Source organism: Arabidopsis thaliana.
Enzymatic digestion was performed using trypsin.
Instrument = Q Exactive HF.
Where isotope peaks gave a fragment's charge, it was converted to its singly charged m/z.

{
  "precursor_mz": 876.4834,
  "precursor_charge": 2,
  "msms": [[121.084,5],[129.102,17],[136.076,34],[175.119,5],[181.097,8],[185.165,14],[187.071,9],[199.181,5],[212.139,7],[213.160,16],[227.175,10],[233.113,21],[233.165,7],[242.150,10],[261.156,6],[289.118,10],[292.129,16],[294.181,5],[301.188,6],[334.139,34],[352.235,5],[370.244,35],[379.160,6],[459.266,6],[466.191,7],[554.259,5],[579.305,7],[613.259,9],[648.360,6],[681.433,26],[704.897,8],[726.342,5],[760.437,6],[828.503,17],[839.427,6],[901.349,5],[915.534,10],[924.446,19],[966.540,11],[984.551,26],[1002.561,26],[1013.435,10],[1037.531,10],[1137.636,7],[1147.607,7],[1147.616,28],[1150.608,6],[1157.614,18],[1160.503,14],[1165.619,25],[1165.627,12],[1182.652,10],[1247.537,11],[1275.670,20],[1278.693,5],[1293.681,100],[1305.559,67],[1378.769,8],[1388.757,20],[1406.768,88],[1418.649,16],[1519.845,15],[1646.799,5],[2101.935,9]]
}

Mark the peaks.
b11 = 1293.681, b12 = 1406.768, b3 = 370.244, Imm-Y = 136.076, b10-H2O = 1147.616, b9 = 1002.561, b9-H2O = 984.551, b6 = 681.433, y2 = 233.113, b12-H2O = 1388.757, b11-H2O = 1275.670, b7 = 828.503, int. YQ = 292.129, int. LV = 213.160, b13 = 1519.845, int. LV-CO = 185.165, b10 = 1165.627, b8 = 915.534, int. LQ = 242.150, int. LL = 227.175, a12 = 1378.769, a10 = 1137.636, int. SSYQ = 466.191, int. SYQ = 379.160, b13(2+) = 760.437, b3-H2O = 352.235, int. LL-CO = 199.181

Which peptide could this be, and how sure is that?
KLQPTIFSSYQLLVD [confident, 99%]

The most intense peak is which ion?
At m/z 1293.681: b11, corresponding to the first 11 residues (KLQPTIFSSYQ), charge 1+.

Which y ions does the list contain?
y2.

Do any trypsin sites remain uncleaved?
1 skipped, after K1.

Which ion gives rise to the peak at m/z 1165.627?
The signal at m/z 1165.627 corresponds to b10, namely the first 10 residues (KLQPTIFSSY), charge 1+.